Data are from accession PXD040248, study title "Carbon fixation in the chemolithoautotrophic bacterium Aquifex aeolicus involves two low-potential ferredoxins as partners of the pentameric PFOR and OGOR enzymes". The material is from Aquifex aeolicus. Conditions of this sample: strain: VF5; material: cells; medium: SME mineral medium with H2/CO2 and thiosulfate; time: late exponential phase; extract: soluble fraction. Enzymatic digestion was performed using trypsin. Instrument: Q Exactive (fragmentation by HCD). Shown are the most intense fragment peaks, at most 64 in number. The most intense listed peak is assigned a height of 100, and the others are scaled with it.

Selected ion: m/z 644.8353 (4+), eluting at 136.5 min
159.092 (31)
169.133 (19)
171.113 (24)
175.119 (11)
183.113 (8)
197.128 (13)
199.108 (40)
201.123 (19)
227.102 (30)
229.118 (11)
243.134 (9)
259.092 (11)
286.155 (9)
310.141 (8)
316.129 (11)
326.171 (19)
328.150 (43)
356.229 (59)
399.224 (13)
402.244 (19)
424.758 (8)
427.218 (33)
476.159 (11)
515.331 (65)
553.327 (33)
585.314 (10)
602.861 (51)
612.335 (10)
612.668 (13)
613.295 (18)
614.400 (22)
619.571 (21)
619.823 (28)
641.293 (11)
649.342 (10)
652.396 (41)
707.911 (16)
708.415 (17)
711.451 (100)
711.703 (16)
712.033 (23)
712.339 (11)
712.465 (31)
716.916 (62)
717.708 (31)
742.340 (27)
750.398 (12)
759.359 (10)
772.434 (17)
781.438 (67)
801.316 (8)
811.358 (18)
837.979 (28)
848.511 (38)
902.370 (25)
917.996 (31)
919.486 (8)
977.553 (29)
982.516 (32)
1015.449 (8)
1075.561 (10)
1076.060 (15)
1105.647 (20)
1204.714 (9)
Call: TPEVWEC(cam)LEEVVKEHPVLLNR 0.95
Elemental formula: C115H182N30O35S | Backbone bonds with an ion: 19 of 20 | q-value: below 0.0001 | Measured neutral mass: 2575.312 Da
Fragment matches:
711.451 y6
781.438 y13^2+
515.331 y4
716.916 y12^2+
356.229 y6^2+
602.861 y10^2+
328.150 b3
652.396 y11^2+
199.108 b2
848.511 y7
427.218 b4
553.327 y9^2+
982.516 y16^2+
917.996 y15^2+
159.092 imm W
227.102 int PE
977.553 y8
619.823 y20^4+ isotope
837.979 y14^2+
742.340 b6
902.370 b7
171.113 a2
614.400 y5
619.571 y20^4+
1105.647 y9
326.171 int PEV
169.133 int PV-CO
201.123 int EV-CO
402.244 y3
613.295 b5
708.415 y12-H2O^2+ isotope
772.434 y13-H2O^2+
707.911 y12-H2O^2+
1076.060 y17^2+ isotope
399.224 a4
197.128 int PV
612.668 y15^3+ isotope
750.398 y18^3+
316.129 int WE
175.119 y1
476.159 int WEC(cam)
229.118 int EV
641.293 int PEVWE
259.092 int EE
612.335 y15^3+
1075.561 y17^2+
286.155 int VW
243.134 int LE
1204.714 y10
310.141 b3-H2O
424.758 y7^2+
1015.449 b8